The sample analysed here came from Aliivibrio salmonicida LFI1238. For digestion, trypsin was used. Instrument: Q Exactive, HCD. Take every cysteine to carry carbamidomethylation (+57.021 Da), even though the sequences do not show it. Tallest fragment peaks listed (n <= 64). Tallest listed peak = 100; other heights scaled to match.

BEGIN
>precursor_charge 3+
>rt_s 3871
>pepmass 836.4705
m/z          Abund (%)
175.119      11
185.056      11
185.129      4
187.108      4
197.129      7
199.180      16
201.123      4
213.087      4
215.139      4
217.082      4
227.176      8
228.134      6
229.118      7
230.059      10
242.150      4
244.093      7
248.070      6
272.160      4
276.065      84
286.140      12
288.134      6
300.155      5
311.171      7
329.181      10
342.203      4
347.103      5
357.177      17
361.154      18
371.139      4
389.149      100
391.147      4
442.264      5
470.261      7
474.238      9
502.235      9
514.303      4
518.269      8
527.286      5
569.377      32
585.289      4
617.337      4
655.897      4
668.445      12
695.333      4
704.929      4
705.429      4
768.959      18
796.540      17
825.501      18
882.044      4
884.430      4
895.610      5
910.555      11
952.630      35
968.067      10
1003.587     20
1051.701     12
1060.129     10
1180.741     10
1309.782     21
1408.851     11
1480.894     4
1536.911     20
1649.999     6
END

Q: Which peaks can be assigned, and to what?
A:
y_1 175.119
y_5 569.377
y_6 668.445
y_7 796.540
y_8 895.610
y_9 952.630
y_10 1051.701
y_11 1180.741
y_12 1309.782
y_13 1408.851
y_13++ 704.929
y_15 1536.911
y_15++ 768.959
y_16 1649.999
y_16++ 825.501
y_17++ 882.044
y_18++ 910.555
y_19++ 968.067
y_20++ 1003.587
y_21++ 1060.129
b_2 276.065
b_3 389.149
b_4 502.235
b_3-H2O 371.139
a_2 248.070
a_3 361.154
a_4 474.238
IA internal 185.129
VP internal 197.129
LI-CO internal 199.180
DL-CO internal 201.123
LI internal 227.176
GAV internal 228.134
DL internal 229.118
IGA internal 242.150
ADG internal 244.093
DGI internal 286.140
IAD internal 300.155
DLI internal 342.203
IADG internal 357.177
y_13++ M+1 705.429

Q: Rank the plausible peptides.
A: CDLIADGIIGAVEEVGVKVPVVVR
Confidence: almost certain, 99%

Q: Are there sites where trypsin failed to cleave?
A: Count: 1. Location: after K18.

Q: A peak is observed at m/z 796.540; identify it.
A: The peak at m/z 796.540 comes from y_7, that is, the last 7 residues (KVPVVVR), charge 1+.